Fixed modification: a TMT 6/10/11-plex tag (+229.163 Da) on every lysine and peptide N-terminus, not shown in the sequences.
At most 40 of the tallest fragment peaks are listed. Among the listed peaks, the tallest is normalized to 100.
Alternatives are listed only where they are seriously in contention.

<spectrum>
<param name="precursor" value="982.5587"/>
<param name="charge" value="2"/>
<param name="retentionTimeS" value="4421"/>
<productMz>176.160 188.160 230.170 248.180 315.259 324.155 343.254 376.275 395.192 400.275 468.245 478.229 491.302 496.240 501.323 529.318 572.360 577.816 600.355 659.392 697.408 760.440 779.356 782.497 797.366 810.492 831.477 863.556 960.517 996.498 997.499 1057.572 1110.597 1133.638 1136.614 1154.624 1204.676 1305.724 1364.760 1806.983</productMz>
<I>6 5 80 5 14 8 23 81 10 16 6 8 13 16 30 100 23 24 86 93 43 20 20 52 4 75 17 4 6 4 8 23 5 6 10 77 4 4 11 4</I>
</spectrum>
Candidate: LGEAPLPPEATPADK, almost certain, 99%
Elemental formula: C83[13C]8H148N18[15N]2O27 | Monoisotopic mass: 1963.1032 Da | Precursor mass error: -0.2 ppm | Intensity explained: 93% | Bond coverage: 13 of 14 | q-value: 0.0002 | Taxon: Drosophila melanogaster | Observed mass: 1963.103 Da
Peak labels: 376.275 [y1 +K], 491.302 [y2 +D], 659.392 [y4 +PA], 760.440 [y5 +T], 831.477 [y6 +A], 960.517 [y7 +E], 1057.572 [y8 +P], 1154.624 [y9 +P], 577.816 [y9^2], 1364.760 [y11 +PL], 343.254 [b1 +L], 400.275 [b2 +G], 529.318 [b3 +E], 600.355 [b4 +A], 697.408 [b5 +P], 810.492 [b6 +L], 1133.638 [b9 +PPE], 1204.676 [b10 +A], 1305.724 [b11 +T], 1136.614 [y9-H2O], 315.259 [a1], 501.323 [a3], 572.360 [a4], 782.497 [a6], 324.155 [internal PPE], 395.192 [internal PPEA], 496.240 [internal PPEAT], 230.170 [cleaved tag]

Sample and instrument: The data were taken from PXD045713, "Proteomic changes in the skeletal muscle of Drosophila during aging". Sample source (organism): Drosophila melanogaster. Protease used: trypsin. Instrument: Orbitrap Fusion, HCD.